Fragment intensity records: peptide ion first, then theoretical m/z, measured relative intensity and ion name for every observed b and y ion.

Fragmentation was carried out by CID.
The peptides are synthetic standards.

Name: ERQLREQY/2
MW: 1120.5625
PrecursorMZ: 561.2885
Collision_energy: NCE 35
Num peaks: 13
182.08 40 y(1)
286.15 60 b(2)
342.20 80 b(5)++
406.72 180 b(6)++
414.21 40 b(3)
439.18 20 y(3)
470.75 370 b(7)++
496.77 999 y(7)++
527.29 50 b(4)
595.28 50 y(4)
683.39 30 b(5)
708.37 60 y(5)
836.43 110 y(6)

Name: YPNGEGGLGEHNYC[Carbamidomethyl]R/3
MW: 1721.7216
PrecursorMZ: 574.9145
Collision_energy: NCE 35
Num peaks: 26
175.12 25 y(1)
261.12 51 b(2)
335.15 25 y(2)
375.17 152 b(3)
432.19 13 b(4)
439.68 25 y(6)++
468.19 177 y(7)++
498.21 76 y(3)
524.74 51 y(8)++
553.25 89 y(9)++
556.24 316 b(11)++
561.23 89 b(5)
581.76 215 y(10)++
612.26 152 y(4)
613.27 76 b(12)++
646.28 114 y(11)++
675.27 493 b(7)
694.80 25 b(13)++
731.81 999 y(13)++
749.31 278 y(5)
774.81 25 b(14)++
780.34 329 y(14)++
845.38 13 b(9)
878.36 13 y(6)
935.38 38 y(7)
974.42 38 b(10)

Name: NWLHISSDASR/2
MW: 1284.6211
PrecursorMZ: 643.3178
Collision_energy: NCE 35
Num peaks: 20
301.13 207 b(2)
333.19 170 y(3)
414.21 283 b(3)
436.71 189 y(8)++
448.22 57 y(4)
493.26 283 y(9)++
512.75 19 b(9)++
535.25 170 y(5)
551.27 302 b(4)
556.26 320 b(10)++
586.30 170 y(10)++
622.28 735 y(6)
664.36 320 b(5)
735.36 547 y(7)
751.39 94 b(6)
838.42 19 b(7)
872.42 999 y(8)
953.45 170 b(8)
985.51 415 y(9)
1111.52 19 b(10)

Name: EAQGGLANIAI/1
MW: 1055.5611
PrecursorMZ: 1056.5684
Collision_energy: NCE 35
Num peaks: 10
556.27 20 b(6)
614.39 10 y(6)
627.31 61 b(7)
671.41 20 y(7)
728.43 41 y(8)
741.35 102 b(8)
854.44 999 b(9)
856.49 82 y(9)
925.47 612 b(10)
927.53 20 y(10)

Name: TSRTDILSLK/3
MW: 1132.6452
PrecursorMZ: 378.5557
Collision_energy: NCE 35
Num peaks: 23
130.60 30 y(2)++
147.11 60 y(1)
173.10 10 b(3)++
174.12 20 y(3)++
189.09 40 b(2)
223.62 10 b(4)++
230.66 210 y(4)++
260.20 50 y(2)
281.14 260 b(5)++
287.20 110 y(5)++
337.68 350 b(6)++
345.19 30 b(3)
347.23 869 y(3)
394.22 120 b(7)++
437.74 20 b(8)++
446.24 20 b(4)
460.31 999 y(4)
473.29 240 y(8)++
494.28 20 b(9)++
516.81 609 y(9)++
561.26 310 b(5)
573.40 150 y(5)
674.35 320 b(6)

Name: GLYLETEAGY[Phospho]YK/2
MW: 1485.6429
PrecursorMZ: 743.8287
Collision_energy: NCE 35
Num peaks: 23
310.18 270 y(2)
334.18 270 b(3)
447.26 160 b(4)
456.18 20 y(7)++
520.70 10 y(8)++
553.21 430 y(3)
576.30 340 b(5)
577.24 110 y(9)++
610.23 809 y(4)
658.78 609 y(10)++
677.35 230 b(6)
681.26 789 y(5)
715.32 509 y(11)++
806.39 280 b(7)
810.31 300 y(6)
877.43 430 b(8)
911.35 999 y(7)
934.45 300 b(9)
1040.40 589 y(8)
1153.48 500 y(9)
1177.48 350 b(10)
1316.54 70 y(10)
1340.54 140 b(11)

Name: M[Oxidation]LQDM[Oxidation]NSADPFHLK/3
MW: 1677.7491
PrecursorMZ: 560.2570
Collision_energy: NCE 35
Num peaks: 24
260.20 51 y(2)
261.13 135 b(2)
321.19 728 y(5)++
378.71 119 y(6)++
389.19 102 b(3)
397.26 51 y(3)
414.22 68 y(7)++
457.74 68 y(8)++
504.21 102 b(4)
514.76 135 y(9)++
544.32 68 y(4)
588.28 135 y(10)++
641.38 762 y(5)
645.79 474 y(11)++
651.25 68 b(5)
710.29 999 b(12)++
756.40 525 y(6)
765.29 102 b(6)
766.83 254 b(13)++
827.44 339 y(7)
852.32 85 b(7)
914.47 34 y(8)
923.36 34 b(8)
1038.39 203 b(9)

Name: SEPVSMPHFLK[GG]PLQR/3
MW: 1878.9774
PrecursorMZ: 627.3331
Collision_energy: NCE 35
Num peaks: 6
217.08 154 b(2)
513.31 77 y(4)
576.84 77 y(8)++
690.88 77 y(10)++
734.40 231 y(11)++
832.46 999 y(13)++

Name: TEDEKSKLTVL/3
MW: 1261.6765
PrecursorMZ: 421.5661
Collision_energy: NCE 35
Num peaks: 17
132.10 190 y(1)
231.17 340 y(2)
302.13 20 b(5)++
330.72 10 y(6)++
346.12 430 b(3)
394.77 30 y(7)++
409.70 150 b(7)++
459.29 490 y(8)++
466.24 20 b(8)++
475.17 30 b(4)
516.76 490 b(9)++
566.30 999 b(10)++
573.40 20 y(5)
581.32 200 y(10)++
603.26 30 b(5)
660.43 30 y(6)
931.47 10 b(8)

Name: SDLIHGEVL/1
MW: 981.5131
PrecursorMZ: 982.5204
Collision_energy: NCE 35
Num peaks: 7
554.29 260 y(5)
566.29 190 b(5)
623.31 80 b(6)
667.38 30 y(6)
752.36 529 b(7)
780.46 110 y(7)
851.43 999 b(8)